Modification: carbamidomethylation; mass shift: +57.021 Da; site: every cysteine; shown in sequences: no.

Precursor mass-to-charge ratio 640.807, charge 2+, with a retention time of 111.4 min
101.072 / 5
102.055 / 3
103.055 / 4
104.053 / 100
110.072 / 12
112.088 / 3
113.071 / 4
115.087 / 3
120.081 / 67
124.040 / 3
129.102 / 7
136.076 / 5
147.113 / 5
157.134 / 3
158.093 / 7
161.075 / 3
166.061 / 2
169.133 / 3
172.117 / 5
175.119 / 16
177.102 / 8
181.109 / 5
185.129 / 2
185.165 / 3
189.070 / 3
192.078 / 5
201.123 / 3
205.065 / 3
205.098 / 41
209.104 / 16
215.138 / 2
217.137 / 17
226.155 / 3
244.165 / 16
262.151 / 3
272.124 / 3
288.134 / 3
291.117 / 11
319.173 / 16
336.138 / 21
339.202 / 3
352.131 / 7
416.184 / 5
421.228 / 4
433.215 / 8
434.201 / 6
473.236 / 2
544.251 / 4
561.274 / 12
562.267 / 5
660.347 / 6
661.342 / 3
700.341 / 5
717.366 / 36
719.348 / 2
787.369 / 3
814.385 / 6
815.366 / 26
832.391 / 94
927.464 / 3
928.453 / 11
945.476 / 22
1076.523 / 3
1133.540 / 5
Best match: FGMIN(+0.98)GVQNGSR
Confidence: 0.99
Intensity explained: 74%
Cleavages seen: 11 of 11
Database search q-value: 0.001
Organism: Bordetella bronchiseptica
Neutral mass: 1279.599 Da
Fragment annotation:
mz,ion
101.072,immonium Q
104.053,immonium M
112.088,immonium R-NH3
120.081,immonium F
158.093,y1-NH3+
161.075,internal GM-CO
175.119,y1+
177.102,a2+
189.070,internal GM
205.098,b2+
262.151,y2+
272.124,internal N(+0.98)GV
319.173,y3+
336.138,b3+
433.215,y4+
473.236,y9++
544.251,y5-NH3+
561.274,y5+
660.347,y6+
700.341,y7-NH3+
717.366,y7+
814.385,y8-H2O+
815.366,y8-NH3+
832.391,y8+
927.464,y9-H2O+
928.453,y9-NH3+
945.476,y9+
1076.523,y10+
1133.540,y11+

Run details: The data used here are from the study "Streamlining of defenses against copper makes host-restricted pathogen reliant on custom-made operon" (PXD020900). Sample: Bordetella bronchiseptica. Recorded for this sample: material: cells; medium: Stainer-Scholte medium. The proteins were cleaved with trypsin. The measurements were made on Q Exactive.